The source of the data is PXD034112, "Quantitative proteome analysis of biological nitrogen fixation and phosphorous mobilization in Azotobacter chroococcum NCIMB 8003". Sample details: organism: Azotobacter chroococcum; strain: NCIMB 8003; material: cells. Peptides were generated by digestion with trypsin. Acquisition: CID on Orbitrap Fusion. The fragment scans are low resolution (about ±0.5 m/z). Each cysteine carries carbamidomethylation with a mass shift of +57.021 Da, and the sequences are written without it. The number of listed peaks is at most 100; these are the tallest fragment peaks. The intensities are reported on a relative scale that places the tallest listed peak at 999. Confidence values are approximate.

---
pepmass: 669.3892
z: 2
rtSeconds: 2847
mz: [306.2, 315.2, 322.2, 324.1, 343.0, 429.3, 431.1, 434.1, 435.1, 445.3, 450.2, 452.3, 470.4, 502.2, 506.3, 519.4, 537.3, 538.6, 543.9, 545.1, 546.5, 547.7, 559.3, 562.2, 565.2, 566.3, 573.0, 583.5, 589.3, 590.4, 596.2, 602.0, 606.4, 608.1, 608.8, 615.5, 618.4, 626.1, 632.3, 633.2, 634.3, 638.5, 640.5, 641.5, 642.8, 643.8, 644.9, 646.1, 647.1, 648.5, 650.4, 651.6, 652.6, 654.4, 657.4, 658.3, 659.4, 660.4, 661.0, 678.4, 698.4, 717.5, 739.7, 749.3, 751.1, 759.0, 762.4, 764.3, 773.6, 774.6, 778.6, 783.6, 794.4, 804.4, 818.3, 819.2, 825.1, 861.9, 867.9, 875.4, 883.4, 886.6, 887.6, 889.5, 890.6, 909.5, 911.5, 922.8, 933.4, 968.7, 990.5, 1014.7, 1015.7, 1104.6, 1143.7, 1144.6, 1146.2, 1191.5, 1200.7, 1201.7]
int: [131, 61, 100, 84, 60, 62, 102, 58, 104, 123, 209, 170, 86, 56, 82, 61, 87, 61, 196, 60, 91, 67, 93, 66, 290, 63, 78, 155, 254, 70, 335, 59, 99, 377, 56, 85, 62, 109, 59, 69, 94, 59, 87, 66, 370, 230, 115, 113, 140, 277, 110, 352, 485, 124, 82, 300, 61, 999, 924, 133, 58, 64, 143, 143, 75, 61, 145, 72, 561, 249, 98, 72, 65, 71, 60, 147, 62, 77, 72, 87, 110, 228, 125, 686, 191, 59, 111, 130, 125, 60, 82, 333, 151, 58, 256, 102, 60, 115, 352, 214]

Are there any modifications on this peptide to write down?
No, nothing to report.

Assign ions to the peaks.
  589.3 y5
  773.6 y7
  886.6 y8
  1014.7 y9
  1143.7 y10
  1200.7 y11
  324.1 b3
  452.3 b4
  565.2 b5
  678.4 b6
  306.2 b3-H2O
  537.3 a5
  650.4 a6
  909.5 a9
  566.3 b5 M+1
  590.4 y5 M+1
  774.6 y7 M+1
  887.6 y8 M+1
  1015.7 y9 M+1
  1144.6 y10 M+1
  1201.7 y11 M+1

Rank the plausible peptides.
1) HGEQILASTLIR - firm

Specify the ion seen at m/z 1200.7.
Assignment for m/z 1200.7: y11, i.e. the last 11 residues (GEQILASTLIR), charge 1+.

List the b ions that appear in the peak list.
b3, b4, b5 and b6.